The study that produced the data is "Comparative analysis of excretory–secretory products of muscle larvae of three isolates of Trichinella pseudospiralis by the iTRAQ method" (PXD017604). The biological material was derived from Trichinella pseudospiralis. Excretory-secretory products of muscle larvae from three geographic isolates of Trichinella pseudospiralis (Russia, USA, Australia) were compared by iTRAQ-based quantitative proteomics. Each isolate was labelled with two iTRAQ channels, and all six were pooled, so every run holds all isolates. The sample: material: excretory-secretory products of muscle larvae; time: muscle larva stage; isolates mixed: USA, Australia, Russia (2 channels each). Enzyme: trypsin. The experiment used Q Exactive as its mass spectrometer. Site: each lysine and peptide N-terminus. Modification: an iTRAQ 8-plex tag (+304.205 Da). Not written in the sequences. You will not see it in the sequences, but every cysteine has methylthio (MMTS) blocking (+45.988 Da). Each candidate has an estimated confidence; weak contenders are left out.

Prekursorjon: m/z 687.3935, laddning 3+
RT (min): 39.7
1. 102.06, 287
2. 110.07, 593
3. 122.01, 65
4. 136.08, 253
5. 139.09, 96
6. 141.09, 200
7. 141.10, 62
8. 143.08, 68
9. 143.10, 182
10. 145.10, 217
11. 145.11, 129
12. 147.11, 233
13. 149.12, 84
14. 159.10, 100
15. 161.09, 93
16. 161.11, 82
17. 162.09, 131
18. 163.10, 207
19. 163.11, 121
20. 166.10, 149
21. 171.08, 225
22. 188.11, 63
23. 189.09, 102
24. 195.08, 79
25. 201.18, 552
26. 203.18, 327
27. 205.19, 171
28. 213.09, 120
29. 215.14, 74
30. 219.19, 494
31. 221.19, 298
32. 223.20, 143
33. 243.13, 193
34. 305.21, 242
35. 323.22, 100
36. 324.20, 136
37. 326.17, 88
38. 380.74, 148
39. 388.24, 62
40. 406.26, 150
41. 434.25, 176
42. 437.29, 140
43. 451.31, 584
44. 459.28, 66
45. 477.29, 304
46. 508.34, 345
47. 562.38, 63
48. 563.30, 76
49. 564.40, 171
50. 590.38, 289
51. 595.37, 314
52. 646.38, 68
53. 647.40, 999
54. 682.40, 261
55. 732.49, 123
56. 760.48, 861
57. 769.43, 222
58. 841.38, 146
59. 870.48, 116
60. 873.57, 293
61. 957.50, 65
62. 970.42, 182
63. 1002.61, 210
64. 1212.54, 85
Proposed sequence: TAIGILETSTSSSGK
ID confidence: high, 99%
Modifications: only the fixed ones
Formula: C74[13C]14H154N22[15N]2O31
Backbone bonds with an ion: 14 of 14
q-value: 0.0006
Species: Trichinella pseudospiralis
Observed mass: 2059.159 Da
Peak assignments: [(102.06, "imm(E)"), (305.21, "whole tag"), (406.26, "b1"), (451.31, "y1"), (459.28, "b2-H2O"), (477.29, "b2"), (508.34, "y2"), (562.38, "a3"), (590.38, "b3"), (595.37, "y3"), (647.40, "b4"), (682.40, "y4"), (732.49, "a5"), (760.48, "b5"), (769.43, "y5"), (870.48, "y6"), (873.57, "b6"), (957.50, "y7"), (1002.61, "b7")]